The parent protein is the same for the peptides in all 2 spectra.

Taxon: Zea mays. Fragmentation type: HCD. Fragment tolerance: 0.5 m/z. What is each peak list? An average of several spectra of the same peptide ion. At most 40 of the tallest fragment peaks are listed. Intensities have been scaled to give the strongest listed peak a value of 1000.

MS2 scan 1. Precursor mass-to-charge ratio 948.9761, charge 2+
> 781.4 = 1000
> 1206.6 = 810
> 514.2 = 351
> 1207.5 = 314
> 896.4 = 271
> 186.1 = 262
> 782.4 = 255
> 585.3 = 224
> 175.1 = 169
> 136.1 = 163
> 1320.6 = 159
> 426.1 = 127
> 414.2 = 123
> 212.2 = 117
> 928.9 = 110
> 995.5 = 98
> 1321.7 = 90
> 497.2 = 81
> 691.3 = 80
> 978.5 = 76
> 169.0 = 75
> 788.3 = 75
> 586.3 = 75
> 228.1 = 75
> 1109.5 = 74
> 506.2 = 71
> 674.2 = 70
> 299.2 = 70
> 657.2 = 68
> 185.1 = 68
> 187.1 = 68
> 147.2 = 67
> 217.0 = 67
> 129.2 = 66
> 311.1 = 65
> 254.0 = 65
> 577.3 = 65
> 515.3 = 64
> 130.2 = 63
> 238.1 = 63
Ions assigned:
| m/z | ion |
|---|---|
| 175.1 | y1 +R |
| 514.2 | y4 +PLE |
| 585.3 | y5 +A |
| 781.4 | y7 +PV |
| 896.4 | y8 +D |
| 995.5 | y9 +V |
| 1109.5 | y10 +N |
| 1206.6 | y11 +P |
| 1320.6 | y12 +N |
| 186.1 | b2 +AN |
| 299.2 | b3 +L |
| 414.2 | b4 +D |
| 577.3 | b5 +Y |
| 691.3 | b6 +N |
| 788.3 | b7 +P |
| 497.2 | y4-NH3 |
| 978.5 | y9-NH3 |
| 169.0 | b2-NH3 |
| 674.2 | b6-NH3 |
| 136.1 | imm. Y |
| 515.3 | y4 13C |
| 586.3 | y5 13C |
| 782.4 | y7 13C |
| 1207.5 | y11 13C |
| 1321.7 | y12 13C |
Leading candidate: ANLDYNPNVDPVAPLER - 99%

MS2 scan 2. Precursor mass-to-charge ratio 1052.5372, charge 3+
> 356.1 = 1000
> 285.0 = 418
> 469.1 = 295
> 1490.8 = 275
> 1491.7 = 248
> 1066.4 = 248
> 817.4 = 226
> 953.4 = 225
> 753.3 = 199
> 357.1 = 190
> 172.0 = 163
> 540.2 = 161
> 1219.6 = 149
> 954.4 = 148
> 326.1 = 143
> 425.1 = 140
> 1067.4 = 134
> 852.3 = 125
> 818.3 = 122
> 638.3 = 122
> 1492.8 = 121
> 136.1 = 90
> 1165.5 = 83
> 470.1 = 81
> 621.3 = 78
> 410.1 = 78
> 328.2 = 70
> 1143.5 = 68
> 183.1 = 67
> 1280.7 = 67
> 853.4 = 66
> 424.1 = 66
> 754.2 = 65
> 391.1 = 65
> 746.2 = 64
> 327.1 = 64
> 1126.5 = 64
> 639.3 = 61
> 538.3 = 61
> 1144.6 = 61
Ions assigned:
| m/z | ion |
|---|---|
| 638.3 | y5 |
| 753.3 | y6 +D |
| 852.3 | y7 +V |
| 953.4 | y8 +T |
| 1066.4 | y9 +I |
| 1165.5 | y10 +V |
| 1280.7 | y11 +D |
| 1490.8 | y13 +PL |
| 285.0 | b3 +[Acetyl]-AGN |
| 356.1 | b4 +A |
| 469.1 | b5 +L |
| 540.2 | b6 +A |
| 817.4 | b8 +NY |
| 1143.5 | b11 +VQV |
| 621.3 | y5-NH3 |
| 1126.5 | b11-NH3 |
| 136.1 | imm. Y |
| 357.1 | b4 13C |
| 470.1 | b5 13C |
| 639.3 | y5 13C |
| 754.2 | y6 13C |
| 818.3 | b8 13C |
| 853.4 | y7 13C |
| 954.4 | y8 13C |
| 1067.4 | y9 13C |
| 1144.6 | b11 13C |
| 1491.7 | y13 13C |
Leading candidate: [Acetyl]-AGNALANYVQVYVM[Oxidation]LPLDVITVDNTFEK - 99%

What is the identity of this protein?
Beta-amylase (BMY1, P55005).

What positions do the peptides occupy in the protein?
AGNALANYVQVYVMLPLDVITVDNTFEK (2-29), ANLDYNPNVDPVAPLER (441-457).

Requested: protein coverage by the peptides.
45 of 488 residues (9%).